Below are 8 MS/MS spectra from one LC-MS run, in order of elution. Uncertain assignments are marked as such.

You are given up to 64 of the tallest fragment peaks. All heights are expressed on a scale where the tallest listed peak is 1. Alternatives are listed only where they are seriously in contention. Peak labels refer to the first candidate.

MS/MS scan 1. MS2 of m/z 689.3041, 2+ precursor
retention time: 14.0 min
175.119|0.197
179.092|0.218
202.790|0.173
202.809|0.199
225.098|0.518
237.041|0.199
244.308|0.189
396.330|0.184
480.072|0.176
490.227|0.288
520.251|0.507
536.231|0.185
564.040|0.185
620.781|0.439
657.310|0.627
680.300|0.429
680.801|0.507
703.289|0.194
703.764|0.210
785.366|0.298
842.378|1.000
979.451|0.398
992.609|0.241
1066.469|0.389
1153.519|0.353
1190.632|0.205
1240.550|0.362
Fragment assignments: 175.12 [y1], 520.25 [y6], 657.31 [y7], 785.37 [y8], 842.38 [y9], 979.45 [y10], 490.23 [y10²⁺], 1066.47 [y11], 1153.52 [y12], 1240.55 [y13], 620.78 [y13²⁺], 225.10 [b2], 536.23 [b5], 703.29 [b7-H2O], 680.30 [precursor-H2O²⁺], 680.80 [precursor-NH3²⁺]
Possible identities: {"HSSSHGQHGSGSGR": "99%"}
Cleavages seen: 9 of 13
Specificity: one end was not made by the enzyme
Residues whose order the peaks leave open: G9-G13

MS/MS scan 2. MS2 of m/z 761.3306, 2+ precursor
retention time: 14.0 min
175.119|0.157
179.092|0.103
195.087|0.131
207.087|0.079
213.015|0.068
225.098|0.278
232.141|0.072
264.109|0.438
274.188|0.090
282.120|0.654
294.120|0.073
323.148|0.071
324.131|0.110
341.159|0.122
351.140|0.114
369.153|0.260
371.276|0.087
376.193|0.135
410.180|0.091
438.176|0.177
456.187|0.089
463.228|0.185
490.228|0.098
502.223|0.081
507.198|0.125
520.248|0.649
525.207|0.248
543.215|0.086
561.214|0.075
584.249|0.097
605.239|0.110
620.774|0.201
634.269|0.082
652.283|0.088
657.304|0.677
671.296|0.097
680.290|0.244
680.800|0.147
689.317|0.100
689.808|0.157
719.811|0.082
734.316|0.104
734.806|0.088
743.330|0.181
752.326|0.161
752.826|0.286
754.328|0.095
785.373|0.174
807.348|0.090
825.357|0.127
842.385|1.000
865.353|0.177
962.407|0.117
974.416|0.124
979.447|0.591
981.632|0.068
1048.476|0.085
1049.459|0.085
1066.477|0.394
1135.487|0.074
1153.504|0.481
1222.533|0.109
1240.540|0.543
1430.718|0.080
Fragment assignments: 175.12 [y1], 232.14 [y2], 376.19 [y4], 463.23 [y5], 520.25 [y6], 657.30 [y7], 785.37 [y8], 842.39 [y9], 979.45 [y10], 490.23 [y10²⁺], 1066.48 [y11], 1153.50 [y12], 1240.54 [y13], 620.77 [y13²⁺], 282.12 [b3], 369.15 [b4], 456.19 [b5], 543.22 [b6], 865.35 [b9], 825.36 [y9-NH3], 962.41 [y10-NH3], 1048.48 [y11-H2O], 1049.46 [y11-NH3], 1135.49 [y12-H2O], 1222.53 [y13-H2O], 680.29 [y14-H2O²⁺], 680.80 [y14-NH3²⁺], 264.11 [b3-H2O], 351.14 [b4-H2O], 438.18 [b5-H2O], 525.21 [b6-H2O], 341.16 [a4], 752.33 [precursor-H2O²⁺], 752.83 [precursor-NH3²⁺], 195.09 [GH internal], 207.09 [HS-H2O internal], 225.10 [HS internal], 323.15 [HGQ internal], 410.18 [SHGQ internal]
Possible identities: {"SGHSSSHGQHGSGSGR": "99%"}
Cleavages seen: 12 of 15
Specificity: one end was not made by the enzyme
Residues whose order the peaks leave open: S1-H3, G13-S14

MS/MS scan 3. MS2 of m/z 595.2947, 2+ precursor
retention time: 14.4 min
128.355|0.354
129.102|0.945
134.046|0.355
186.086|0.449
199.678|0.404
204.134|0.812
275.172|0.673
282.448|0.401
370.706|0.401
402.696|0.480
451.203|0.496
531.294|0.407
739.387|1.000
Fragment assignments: 204.13 [y2], 275.17 [y3], 531.29 [y6], 739.39 [y8], 186.09 [b2], 451.20 [b5], 129.10 [y1-H2O]
Possible identities: {"GQGAHHAAGQAGK": "90%"}
Cleavages seen: 5 of 12
Specificity: one end was not made by the enzyme
Residues whose order the peaks leave open: G1-Q2, G3-H5, H6-A7, A8-Q10, G12-K13

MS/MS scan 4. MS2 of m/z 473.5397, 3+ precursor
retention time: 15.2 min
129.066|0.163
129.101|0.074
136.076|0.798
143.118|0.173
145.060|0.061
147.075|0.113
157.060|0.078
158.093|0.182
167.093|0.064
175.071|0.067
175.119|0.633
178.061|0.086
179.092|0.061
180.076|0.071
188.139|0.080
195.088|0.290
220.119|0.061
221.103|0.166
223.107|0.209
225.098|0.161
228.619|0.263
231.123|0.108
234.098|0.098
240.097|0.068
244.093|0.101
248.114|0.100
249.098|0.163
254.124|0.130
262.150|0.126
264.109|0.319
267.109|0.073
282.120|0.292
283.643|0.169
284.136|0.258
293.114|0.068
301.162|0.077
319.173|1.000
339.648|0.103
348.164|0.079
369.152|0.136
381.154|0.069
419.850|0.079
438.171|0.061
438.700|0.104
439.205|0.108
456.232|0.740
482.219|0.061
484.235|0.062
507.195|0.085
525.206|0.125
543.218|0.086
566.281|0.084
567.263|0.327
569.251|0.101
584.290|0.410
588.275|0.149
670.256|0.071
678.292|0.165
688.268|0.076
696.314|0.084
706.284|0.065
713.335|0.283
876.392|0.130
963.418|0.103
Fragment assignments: 175.12 [y1], 262.15 [y2], 319.17 [y3], 456.23 [y4], 228.62 [y4²⁺], 584.29 [y5], 713.34 [y6], 876.39 [y7], 438.70 [y7²⁺], 963.42 [y8], 482.22 [y8²⁺], 569.25 [y10²⁺], 145.06 [b2], 282.12 [b3], 369.15 [b4], 543.22 [b6], 706.28 [b7], 158.09 [y1-NH3], 301.16 [y3-H2O], 439.21 [y4-NH3], 566.28 [y5-H2O], 567.26 [y5-NH3], 283.64 [y5-H2O²⁺], 284.14 [y5-NH3²⁺], 696.31 [y6-NH3], 348.16 [y6-H2O²⁺], 264.11 [b3-H2O], 438.17 [b5-H2O], 525.21 [b6-H2O], 688.27 [b7-H2O], 254.12 [a3], 147.08 [SS-CO internal], 157.06 [SS-H2O internal], 167.09 [GH-CO internal], 175.07 [SS internal], 195.09 [GH internal], 225.10 [HS internal], 293.11 [YE internal], 136.08 [Y immonium]
Possible identities: {"SGHSSSYEQHGSR": "99%"}
Cleavages seen: 11 of 12
Specificity: one end was not made by the enzyme
Residues whose order the peaks leave open: S1-G2

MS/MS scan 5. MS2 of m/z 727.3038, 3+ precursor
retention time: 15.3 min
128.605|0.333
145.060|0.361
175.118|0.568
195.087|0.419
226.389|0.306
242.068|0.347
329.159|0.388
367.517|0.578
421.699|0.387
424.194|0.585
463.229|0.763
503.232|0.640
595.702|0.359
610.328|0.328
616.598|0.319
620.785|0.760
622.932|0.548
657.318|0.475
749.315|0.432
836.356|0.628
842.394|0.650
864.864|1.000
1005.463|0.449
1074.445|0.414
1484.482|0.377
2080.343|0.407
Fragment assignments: 175.12 [y1], 463.23 [y5], 657.32 [y6], 329.16 [y6²⁺], 842.39 [y8], 421.70 [y8²⁺], 1005.46 [y9], 503.23 [y9²⁺], 749.32 [y15²⁺], 836.36 [y17²⁺], 864.86 [y18²⁺], 195.09 [HG internal]
Possible identities: {"GEQHGSSSGSSSSYGQH(cam)GSGSR": "40%"}

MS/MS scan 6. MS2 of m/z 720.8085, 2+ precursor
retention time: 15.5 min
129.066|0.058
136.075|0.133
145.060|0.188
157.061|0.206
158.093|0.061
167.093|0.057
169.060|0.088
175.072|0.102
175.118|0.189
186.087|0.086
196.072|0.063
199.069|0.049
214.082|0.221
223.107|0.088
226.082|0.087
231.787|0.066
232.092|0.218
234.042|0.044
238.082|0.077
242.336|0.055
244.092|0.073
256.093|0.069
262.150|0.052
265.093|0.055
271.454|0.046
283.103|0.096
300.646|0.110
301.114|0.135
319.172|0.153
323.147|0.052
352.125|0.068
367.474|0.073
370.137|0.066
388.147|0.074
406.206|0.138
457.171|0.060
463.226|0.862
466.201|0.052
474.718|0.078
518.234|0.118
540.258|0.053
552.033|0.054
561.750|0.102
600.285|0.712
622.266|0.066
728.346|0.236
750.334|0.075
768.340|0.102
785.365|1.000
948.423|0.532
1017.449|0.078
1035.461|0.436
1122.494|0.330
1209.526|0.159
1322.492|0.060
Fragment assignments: 175.12 [y1], 262.15 [y2], 319.17 [y3], 406.21 [y4], 463.23 [y5], 600.29 [y6], 728.35 [y7], 785.37 [y8], 948.42 [y9], 474.72 [y9²⁺], 1035.46 [y10], 518.23 [y10²⁺], 1122.49 [y11], 561.75 [y11²⁺], 1209.53 [y12], 145.06 [b2], 232.09 [b3], 158.09 [y1-NH3], 768.34 [y8-NH3], 466.20 [y9-NH3²⁺], 1017.45 [y10-H2O], 214.08 [b3-H2O], 301.11 [b4-H2O], 388.15 [b5-H2O], 157.06 [SS-H2O internal], 175.07 [SS internal], 186.09 [GQ internal], 323.15 [GQH internal], 136.08 [Y immonium]
Possible identities: {"SGSSSSYGQHGSGSR": "99%"}
Cleavages seen: 13 of 14
Specificity: one end was not made by the enzyme
Residues whose order the peaks leave open: S1-G2

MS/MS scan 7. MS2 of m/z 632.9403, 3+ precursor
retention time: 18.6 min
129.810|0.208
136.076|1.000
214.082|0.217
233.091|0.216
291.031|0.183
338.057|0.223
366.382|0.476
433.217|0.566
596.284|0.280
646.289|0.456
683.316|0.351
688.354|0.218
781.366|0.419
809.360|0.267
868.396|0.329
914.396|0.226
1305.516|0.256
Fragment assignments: 433.22 [y5], 596.28 [y6], 683.32 [y7], 914.40 [y10], 646.29 [b8], 809.36 [b9], 781.37 [a9], 136.08 [Y immonium]
Possible identities: {"RGSSSGGGYSSGSSSYGSGGR": "90%"}
Cleavages seen: 6 of 20
Specificity: one end was not made by the enzyme
Residues whose order the peaks leave open: R1-G8, G12-S14, G17-R21

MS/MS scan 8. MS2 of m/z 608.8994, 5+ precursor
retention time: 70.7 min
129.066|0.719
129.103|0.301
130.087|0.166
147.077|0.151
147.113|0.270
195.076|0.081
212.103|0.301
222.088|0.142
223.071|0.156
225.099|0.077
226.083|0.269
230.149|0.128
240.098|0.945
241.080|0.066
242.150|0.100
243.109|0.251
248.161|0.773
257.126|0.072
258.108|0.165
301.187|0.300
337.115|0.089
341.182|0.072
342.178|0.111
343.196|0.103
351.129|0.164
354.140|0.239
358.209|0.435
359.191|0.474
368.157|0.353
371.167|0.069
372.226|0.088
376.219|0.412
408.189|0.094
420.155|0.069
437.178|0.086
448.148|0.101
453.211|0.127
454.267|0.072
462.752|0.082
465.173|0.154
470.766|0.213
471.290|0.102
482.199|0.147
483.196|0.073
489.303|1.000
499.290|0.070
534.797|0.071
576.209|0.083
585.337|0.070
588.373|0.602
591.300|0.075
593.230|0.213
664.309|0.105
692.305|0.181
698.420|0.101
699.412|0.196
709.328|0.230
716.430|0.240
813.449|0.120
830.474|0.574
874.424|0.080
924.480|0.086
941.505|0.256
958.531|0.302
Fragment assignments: 147.11 [y1], 248.16 [y2], 376.22 [y3], 489.30 [y4], 129.07 [b2], 242.15 [b3], 343.20 [b4], 129.10 [y1-H2O], 130.09 [y1-NH3], 230.15 [y2-H2O], 358.21 [y3-H2O], 359.19 [y3-NH3], 471.29 [y4-H2O], 354.14 [THD internal], 368.16 [ETH internal]
Possible identities: {"GALTLSSPEVRFHM(ox)DSETHDPIDLQTK": "85%"}
Cleavages seen: 7 of 26
Residues whose order the peaks leave open: G1-A2, L5-D23

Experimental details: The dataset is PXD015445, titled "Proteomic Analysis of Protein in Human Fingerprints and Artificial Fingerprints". The origin of the sample is Homo sapiens. The study develops artificial fingerprints made of a commercial sebaceous/eccrine mixture, extracted DNA and epidermal skin material from volunteers. It compares their protein content with human latent fingerprints deposited on glass and chrome metal surfaces using LC-MS/MS proteomics. The digestion used trypsin. Peptides were fragmented with HCD and the spectra were recorded on Q Exactive.